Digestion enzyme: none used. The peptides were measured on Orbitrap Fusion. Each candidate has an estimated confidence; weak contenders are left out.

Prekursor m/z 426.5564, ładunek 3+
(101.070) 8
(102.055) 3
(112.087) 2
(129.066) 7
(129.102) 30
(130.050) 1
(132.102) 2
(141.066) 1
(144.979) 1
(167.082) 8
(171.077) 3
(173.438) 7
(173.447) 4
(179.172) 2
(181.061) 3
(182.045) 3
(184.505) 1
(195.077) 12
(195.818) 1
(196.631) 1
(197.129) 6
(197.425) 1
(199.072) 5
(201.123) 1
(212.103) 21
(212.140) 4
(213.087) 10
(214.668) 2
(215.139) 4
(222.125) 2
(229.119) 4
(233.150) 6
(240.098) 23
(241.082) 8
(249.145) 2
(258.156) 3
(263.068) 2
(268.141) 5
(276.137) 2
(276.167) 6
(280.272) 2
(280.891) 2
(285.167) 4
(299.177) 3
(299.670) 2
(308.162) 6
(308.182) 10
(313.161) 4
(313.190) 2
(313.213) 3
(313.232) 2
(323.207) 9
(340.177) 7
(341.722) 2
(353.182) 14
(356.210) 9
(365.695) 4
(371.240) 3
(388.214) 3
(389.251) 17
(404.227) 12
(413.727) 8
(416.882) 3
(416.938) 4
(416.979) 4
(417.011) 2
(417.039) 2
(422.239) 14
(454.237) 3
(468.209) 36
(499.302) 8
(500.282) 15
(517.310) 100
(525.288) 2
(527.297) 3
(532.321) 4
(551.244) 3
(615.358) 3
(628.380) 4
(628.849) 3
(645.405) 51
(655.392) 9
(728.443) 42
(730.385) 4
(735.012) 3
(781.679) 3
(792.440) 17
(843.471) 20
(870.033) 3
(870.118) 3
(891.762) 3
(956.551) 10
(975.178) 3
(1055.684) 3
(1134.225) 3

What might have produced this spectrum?
1. QELDM(+15.99)KQRTI - very strong

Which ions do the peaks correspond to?
132.10 -> y1, 233.15 -> y2, 389.25 -> y3, 517.31 -> y4, 645.41 -> y5, 323.21 -> y5^2, 792.44 -> y6, 454.24 -> y7^2, 215.14 -> y2-H2O, 371.24 -> y3-H2O, 499.30 -> y4-H2O, 500.28 -> y4-NH3, 628.38 -> y5-NH3, 728.44 -> y6-CH4SO, 388.21 -> y6-NH3^2, 843.47 -> y7-CH4SO, 422.24 -> y7-CH4SO^2, 956.55 -> y8-CH4SO, 240.10 -> b2-H2O, 241.08 -> b2-NH3, 353.18 -> b3-H2O, 468.21 -> b4-H2O, 101.07 -> a1, 201.12 -> int(LD-CO), 229.12 -> int(LD), 258.16 -> int(RT), 263.07 -> int(DM(+15.99)), 276.14 -> int(M(+15.99)K), 285.17 -> int(QR), 102.06 -> imm. E, 112.09 -> imm. R-NH3

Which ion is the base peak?
m/z 517.310 is y4: the last 4 residues (QRTI), charge 1+.

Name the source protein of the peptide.
Kinesin-like protein KIF20B (KIF20B, Q96Q89), residues 1332 to 1341.

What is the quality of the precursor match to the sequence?
The mass error is +2.2 ppm, as the calculated m/z is 426.5555.

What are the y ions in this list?
y1, y2, y3, y4, y5, y6 and y7.